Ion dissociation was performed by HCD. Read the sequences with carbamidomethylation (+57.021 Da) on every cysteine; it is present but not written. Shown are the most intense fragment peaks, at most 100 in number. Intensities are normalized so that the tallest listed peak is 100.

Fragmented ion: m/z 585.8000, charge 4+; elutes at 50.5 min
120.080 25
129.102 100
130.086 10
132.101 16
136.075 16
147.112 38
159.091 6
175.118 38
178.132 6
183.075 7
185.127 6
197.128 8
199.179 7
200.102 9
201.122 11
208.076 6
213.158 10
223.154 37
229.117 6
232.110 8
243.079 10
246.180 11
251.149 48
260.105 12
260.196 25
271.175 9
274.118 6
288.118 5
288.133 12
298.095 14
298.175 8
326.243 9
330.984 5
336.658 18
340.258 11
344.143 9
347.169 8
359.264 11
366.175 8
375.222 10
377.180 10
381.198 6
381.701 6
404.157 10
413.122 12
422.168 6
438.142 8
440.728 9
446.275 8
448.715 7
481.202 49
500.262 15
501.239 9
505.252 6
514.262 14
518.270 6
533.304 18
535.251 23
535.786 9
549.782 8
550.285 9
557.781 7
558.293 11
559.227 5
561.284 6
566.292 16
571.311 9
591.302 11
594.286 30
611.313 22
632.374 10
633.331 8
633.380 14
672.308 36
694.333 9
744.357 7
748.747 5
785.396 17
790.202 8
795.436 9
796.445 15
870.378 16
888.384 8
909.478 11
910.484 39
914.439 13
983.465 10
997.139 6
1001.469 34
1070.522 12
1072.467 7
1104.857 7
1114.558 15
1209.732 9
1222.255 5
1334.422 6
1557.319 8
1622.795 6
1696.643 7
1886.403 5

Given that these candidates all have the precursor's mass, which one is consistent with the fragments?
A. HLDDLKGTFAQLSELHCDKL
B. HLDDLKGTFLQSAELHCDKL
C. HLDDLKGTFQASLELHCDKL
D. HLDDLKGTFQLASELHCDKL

HLDDLKGTFAQLSELHCDKL, labeled A.

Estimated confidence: very strong
Fragment annotation: imm. F (120.080); y1 (132.101); a2 (223.154); b2 (251.149); y2 (260.196); y5^2 (336.658); internal LDD (344.143); internal FAQ (347.169); b3 (366.175); y3 (375.222); internal GTFA (377.180); b7-H2O^2 (381.198); internal CDK (404.157); internal HCD (413.122); b8^2 (440.728); y7-H2O^2 (448.715); b4 (481.202); y8^2 (501.239); b9-H2O^2 (505.252); b9^2 (514.262); y4 (535.251); b10^2 (549.782); b10^2 13C (550.285); y9^2 (557.781); a5 (566.292); b5 (594.286); y5 (672.308); b18^3 (694.333); y6 (785.396); y7 (914.439); b17^2 (983.465); y8 (1001.469); y9 (1114.558)